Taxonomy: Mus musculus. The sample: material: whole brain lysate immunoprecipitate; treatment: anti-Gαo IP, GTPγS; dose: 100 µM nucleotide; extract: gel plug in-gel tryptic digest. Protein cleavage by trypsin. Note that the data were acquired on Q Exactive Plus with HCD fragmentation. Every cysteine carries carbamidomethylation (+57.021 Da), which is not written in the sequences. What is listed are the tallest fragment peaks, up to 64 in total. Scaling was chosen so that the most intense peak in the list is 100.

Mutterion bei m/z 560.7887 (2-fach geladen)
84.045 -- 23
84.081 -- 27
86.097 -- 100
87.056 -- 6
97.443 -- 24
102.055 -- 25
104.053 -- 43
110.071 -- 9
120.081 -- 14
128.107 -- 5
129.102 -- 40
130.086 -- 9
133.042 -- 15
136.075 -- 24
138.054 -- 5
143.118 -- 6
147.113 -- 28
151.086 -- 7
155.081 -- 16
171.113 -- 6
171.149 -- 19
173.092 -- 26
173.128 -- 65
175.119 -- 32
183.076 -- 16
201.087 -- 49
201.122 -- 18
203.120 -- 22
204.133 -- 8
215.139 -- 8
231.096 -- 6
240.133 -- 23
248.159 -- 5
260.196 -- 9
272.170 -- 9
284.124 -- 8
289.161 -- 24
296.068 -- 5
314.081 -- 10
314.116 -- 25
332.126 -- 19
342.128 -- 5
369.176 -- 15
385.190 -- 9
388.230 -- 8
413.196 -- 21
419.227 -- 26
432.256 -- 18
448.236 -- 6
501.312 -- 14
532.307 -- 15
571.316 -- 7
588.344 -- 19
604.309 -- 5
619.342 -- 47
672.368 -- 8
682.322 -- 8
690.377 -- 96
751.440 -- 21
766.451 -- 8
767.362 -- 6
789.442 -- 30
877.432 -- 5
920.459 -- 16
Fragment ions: 147.113: y1, 248.159: y2, 419.227: y4, 532.307: y5, 619.342: y6, 690.377: y7, 789.442: y8, 201.087: b2, 332.126: b3, 129.102: y1-H2O, 130.086: y1-NH3, 672.368: y7-H2O, 183.076: b2-H2O, 314.116: b3-H2O, 102.055: a1, 173.092: a2, 143.118: int. VA-CO, 171.113: int. VA, 173.128: int. SL-CO, 201.122: int. SL, 84.045: immonium E-H2O, 84.081: immonium K-NH3, 86.097: immonium L/I, 87.056: immonium N, 104.053: immonium M
Likeliest peptide: EAMVASLGNTK
Estimated confidence: 0.99
Close rivals: none
Modified residues: none
Formula: C46H81N13O17S
Calculated monoisotopic mass: 1119.5594 Da
Mass error: +3.1 ppm
Bond coverage: 8 of 10
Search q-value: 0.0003
Neutral mass: 1119.563 Da
Order not shown by the fragments: E1-A2, G8-N9